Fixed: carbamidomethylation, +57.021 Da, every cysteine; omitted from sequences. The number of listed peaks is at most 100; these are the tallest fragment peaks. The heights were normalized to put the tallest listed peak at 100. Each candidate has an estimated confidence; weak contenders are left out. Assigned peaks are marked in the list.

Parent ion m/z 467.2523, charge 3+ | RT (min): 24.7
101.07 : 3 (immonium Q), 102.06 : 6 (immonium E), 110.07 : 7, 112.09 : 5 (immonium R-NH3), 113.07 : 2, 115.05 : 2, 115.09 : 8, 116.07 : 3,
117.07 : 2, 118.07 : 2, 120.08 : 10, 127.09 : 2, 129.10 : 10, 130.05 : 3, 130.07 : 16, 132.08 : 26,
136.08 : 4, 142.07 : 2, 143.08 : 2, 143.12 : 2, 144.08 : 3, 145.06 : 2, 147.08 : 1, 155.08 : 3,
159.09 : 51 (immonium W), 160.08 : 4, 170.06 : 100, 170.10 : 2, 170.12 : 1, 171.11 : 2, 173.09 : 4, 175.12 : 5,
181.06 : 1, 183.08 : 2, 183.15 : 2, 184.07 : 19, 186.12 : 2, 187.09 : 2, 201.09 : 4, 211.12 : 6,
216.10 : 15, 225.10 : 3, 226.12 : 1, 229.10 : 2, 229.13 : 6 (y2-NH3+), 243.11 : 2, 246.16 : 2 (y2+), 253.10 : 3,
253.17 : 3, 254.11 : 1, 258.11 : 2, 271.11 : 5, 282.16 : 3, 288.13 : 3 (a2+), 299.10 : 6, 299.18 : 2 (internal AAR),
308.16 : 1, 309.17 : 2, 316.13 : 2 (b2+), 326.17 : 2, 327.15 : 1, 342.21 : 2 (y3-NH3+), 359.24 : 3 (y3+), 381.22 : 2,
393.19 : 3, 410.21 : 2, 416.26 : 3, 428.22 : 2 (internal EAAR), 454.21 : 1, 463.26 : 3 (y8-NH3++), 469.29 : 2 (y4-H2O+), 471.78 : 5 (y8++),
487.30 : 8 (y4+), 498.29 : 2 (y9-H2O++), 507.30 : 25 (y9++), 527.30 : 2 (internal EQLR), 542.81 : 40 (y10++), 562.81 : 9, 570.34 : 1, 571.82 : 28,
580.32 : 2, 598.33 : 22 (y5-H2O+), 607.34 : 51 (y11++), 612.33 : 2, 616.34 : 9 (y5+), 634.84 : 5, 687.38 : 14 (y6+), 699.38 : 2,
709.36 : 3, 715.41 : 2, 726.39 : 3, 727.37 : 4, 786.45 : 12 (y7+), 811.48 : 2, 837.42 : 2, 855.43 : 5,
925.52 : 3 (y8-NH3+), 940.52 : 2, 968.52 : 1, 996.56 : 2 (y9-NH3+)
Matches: {"WEAARVAEQLRA": "near certain"}
Mods: none; Calculated mass: 1398.7368 Da; Precursor error: -1.2 ppm; Share of listed intensity explained: 42%

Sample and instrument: The sample derives from Homo sapiens. Recorded for this sample: strain: EBV-transformed B-lymphoblastoid cell line; material: cells; medium: RPMI with 10% fetal calf serum; extract: HLA-DQ bound peptides, anti-DQ affinity purification and acid elution; method: nano-LC C18, Q Exactive data-dependent acquisition, positive mode. Ions fragmented via HCD.